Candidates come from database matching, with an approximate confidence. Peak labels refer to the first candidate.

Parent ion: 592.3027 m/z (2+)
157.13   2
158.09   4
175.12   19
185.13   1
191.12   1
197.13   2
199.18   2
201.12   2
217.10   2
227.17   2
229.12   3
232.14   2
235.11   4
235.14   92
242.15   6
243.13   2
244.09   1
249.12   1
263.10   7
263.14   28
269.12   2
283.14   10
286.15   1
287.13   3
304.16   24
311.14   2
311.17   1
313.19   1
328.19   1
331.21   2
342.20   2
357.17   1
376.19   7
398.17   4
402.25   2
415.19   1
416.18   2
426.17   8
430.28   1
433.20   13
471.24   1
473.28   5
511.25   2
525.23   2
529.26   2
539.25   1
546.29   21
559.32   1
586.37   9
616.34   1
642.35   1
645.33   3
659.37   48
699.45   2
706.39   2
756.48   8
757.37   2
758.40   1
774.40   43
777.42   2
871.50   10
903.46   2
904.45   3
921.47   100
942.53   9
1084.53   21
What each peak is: y1 +R (175.12), y2 +E (304.16), y3 +E (433.20), y4 +L (546.29), y5 +L (659.37), y6 +D (774.40), y7 +F (921.47), y8 +Y (1084.53), b2 +VY (263.14), b4 +FD (525.23), y1-NH3 (158.09), y2-H2O (286.15), y2-NH3 (287.13), y3-H2O (415.19), y3-NH3 (416.18), y4-NH3 (529.26), y5-NH3 (642.35), y6-NH3 (757.37), y7-H2O (903.46), y7-NH3 (904.45), a2 (235.14), int. LL-CO (199.18), int. DL-CO (201.12), int. LL (227.17), int. DL (229.12), int. FD-CO (235.11), int. LE (243.13), int. FD (263.10), int. YF-CO (283.14), int. YF (311.14), int. DLL (342.20), int. FDL (376.19), int. YFD (426.17), int. DLLE (471.24), int. YFDL (539.25)
Peptide: VYFDLLEER
Certainty: confident, 99%
Other candidates: none
Elemental formula: C55H82N12O17
Matched intensity: 85%
Bond coverage: 8 of 8
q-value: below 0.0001
Protein match: 2-oxoglutarate dehydrogenase E1 component (sucA, Q5LXC7)
Location: 871-879
Protein's organism: Ruegeria pomeroyi
Order taken from the database: none
Probably mixed in: FHDVDSSVLAFEIAAR (3+, m/z 592.97): y4 (430.28), y5 (559.32), y6 (706.39), y7 (777.42)

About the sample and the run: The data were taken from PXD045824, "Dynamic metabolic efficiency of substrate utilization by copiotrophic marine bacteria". Species in the dataset: Alteromonas macleodii and Ruegeria pomeroyi DSS-3. Conditions of this sample: strain: DSS-3; material: cells; medium: acetate. Proteins were subjected to digestion with trypsin. Instrument for these spectra: Orbitrap Fusion.